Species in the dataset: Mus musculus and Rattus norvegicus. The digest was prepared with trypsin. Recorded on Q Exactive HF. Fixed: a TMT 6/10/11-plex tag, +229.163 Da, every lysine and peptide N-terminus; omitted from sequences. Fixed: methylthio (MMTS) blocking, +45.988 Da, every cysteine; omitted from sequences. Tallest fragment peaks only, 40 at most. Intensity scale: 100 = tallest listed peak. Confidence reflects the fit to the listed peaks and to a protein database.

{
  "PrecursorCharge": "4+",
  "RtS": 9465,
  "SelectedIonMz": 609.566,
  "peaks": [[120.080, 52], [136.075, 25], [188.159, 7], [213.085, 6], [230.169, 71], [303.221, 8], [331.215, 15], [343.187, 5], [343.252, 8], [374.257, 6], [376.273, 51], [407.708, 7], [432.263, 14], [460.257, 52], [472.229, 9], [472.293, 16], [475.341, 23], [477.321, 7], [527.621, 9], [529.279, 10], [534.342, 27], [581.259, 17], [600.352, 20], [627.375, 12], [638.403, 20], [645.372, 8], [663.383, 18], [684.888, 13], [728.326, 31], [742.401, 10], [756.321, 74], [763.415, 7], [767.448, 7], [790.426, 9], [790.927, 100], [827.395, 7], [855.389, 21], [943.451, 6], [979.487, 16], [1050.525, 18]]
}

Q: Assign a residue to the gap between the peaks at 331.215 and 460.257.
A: Spacing 129.042 -> glutamate (E), residue mass 129.043.

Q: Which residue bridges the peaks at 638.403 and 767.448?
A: The residue matching the gap of 129.045 is glutamate (E), residue mass 129.043.

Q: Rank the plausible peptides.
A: TECFVPDDKEEYVK - near certain

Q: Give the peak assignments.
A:
120.080: immonium F
136.075: immonium Y
213.085: internal-PD
230.169: tag ion
303.221: a1
331.215: b1
376.273: y1
432.263: a2
460.257: b2
475.341: y2
527.621: y9+++
581.259: a3
627.375: y6++
638.403: y3
684.888: y7++
728.326: a4
742.401: y8++
756.321: b4
767.448: y4
790.927: y9++
827.395: a5
855.389: b5
943.451: internal-PDDKEE
979.487: y12-H2O++

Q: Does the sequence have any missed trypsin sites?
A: Missed cleavages: 1; C-terminal to K9.